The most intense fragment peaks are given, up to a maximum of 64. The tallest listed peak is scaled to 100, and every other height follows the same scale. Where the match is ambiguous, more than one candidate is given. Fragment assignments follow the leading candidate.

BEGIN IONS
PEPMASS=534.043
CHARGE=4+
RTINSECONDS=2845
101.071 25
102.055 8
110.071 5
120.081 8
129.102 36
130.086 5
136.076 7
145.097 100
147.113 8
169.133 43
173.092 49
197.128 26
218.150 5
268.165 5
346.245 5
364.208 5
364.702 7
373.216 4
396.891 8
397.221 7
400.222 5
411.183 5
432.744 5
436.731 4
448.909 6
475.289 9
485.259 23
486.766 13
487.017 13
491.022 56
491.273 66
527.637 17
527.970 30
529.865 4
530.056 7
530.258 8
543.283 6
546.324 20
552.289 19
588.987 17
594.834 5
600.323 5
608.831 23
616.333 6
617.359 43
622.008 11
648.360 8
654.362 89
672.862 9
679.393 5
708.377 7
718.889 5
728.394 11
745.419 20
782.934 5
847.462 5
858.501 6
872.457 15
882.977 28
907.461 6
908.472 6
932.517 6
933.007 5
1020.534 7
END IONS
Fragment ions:
147.113,y(1) +K
218.150,y(2) +A
346.245,y(3) +K
475.289,y(4) +E
546.324,y(5) +A
617.359,y(6) +A
745.419,y(7) +Q
373.216,y(7)++
858.501,y(8) +L
718.889,y(13)++
782.934,y(14)++ +K
847.462,y(15)++ +E
882.977,y(16)++ +A
588.987,y(16)+++
932.517,y(17)++ +V
622.008,y(17)+++
654.362,y(18)+++ +P
491.022,y(18)++++
173.092,b(2) +TA
129.102,y(1)-H2O
130.086,y(1)-NH3
728.394,y(7)-NH3
364.208,y(7)-H2O++
364.702,y(7)-NH3++
145.097,a(2)
169.133,int. PV-CO
197.128,int. PV
268.165,int. APV
400.222,int. AEKA
101.071,Q immonium
102.055,E immonium
136.076,Y immonium
491.273,y(18)++++ isotope
Suggested sequence: TAPVAEKAKDYTLQAAEKAK (confidence 99%)
PTMs: none
Intensity explained: 72%
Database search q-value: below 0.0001

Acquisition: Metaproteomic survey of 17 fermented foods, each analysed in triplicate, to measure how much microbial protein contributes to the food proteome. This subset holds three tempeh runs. Digestion: trypsin. MS/MS on Orbitrap Exploris 480, fragmentation by HCD.